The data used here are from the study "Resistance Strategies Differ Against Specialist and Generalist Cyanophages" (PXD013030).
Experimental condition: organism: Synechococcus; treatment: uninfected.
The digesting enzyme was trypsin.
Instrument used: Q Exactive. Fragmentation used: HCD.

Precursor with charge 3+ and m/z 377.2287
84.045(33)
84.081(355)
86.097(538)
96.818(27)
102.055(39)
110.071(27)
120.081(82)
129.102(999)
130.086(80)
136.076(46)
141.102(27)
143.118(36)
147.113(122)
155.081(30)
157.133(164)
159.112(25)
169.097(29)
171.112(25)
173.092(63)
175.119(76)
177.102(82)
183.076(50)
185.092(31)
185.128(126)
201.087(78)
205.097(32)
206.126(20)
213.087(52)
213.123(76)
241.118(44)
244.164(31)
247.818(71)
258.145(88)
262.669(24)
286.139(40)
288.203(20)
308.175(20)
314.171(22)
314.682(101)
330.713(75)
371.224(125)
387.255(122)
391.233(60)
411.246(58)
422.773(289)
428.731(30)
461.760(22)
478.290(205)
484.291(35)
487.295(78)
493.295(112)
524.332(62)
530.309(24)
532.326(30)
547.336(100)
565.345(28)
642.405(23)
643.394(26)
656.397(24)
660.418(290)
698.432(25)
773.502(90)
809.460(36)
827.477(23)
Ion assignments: 147.11 = y1, 391.23 = y3, 547.34 = y4, 660.42 = y5, 330.71 = y5++, 773.50 = y6, 387.26 = y6++, 422.77 = y7++, 487.30 = y8++, 286.14 = b2, 130.09 = y1-NH3, 530.31 = y4-NH3, 643.39 = y5-NH3, 478.29 = y8-H2O++, 129.10 = a1, 258.15 = a2, 371.22 = precursor-H2O+++, 157.13 = internal AI-CO, 173.09 = internal EA-CO, 183.08 = internal EA-H2O, 185.13 = internal AI, 201.09 = internal EA, 314.17 = internal EAI, 84.05 = imm E-H2O, 84.08 = imm K-NH3, 86.10 = imm L/I, 102.06 = imm E, 120.08 = imm F
Candidates, best first:
#1 [+57.0215]-VEAIIRPFK (strong)
Mods: carbamidomethylation on the N-terminus
Formula: C53H88N14O13
Theoretical neutral mass: 1128.6655 Da
Precursor mass error: -1.1 ppm
Share of listed intensity explained: 75%